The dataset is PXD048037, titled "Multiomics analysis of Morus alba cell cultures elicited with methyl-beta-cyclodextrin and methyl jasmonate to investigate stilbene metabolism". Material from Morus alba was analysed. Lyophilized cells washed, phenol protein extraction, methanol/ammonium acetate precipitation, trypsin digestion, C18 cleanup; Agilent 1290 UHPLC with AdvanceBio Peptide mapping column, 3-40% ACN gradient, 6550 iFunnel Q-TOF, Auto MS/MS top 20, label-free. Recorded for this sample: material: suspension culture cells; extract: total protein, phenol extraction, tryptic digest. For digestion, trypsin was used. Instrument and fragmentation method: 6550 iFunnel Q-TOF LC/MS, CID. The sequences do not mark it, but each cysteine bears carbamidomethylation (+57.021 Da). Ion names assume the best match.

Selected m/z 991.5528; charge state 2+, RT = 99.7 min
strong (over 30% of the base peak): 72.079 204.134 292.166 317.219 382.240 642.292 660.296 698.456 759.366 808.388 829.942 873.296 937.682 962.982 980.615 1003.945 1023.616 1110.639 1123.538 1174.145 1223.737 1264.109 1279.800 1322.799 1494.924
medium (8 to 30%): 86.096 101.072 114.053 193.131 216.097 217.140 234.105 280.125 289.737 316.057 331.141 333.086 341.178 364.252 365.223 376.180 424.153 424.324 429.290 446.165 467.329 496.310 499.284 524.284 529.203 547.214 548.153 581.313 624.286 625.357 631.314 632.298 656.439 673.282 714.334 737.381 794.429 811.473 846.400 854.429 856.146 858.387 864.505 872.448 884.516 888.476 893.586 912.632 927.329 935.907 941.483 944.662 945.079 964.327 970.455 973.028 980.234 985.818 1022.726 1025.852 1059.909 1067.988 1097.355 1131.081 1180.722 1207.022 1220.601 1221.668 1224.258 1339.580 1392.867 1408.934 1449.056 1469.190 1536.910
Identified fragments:
204.13: y2+ +GK
317.22: y3+ +I
698.46: y6+ +PK(carb)L
1023.62: y9+ +PEV
1110.64: y10+ +S
1223.74: y11+ +L
1322.80: y12+ +V
1536.91: y14+ +TI
333.09: b3+ +DCG
446.17: b4+ +L
547.21: b5+ +T
660.30: b6+ +I
759.37: b7+ +V
872.45: b8+ +L
529.20: b5-H2O+
642.29: b6-H2O+
854.43: b8-H2O+
941.48: b9-H2O+
331.14: int(CGL)
382.24: int(PK(carb)L)
72.08: imm V
86.10: imm L/I
Candidate: DCGLTIVLSPEVPK(carb)LIGK (90%)
Modifications: carbamylation on K14
Precursor error: -0.4 ppm
Explained intensity: 34%
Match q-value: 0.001
Neutral mass: 1981.091 Da
Stretches of unproven order: D1-G3, P10-V12, P13-L15, G17-K18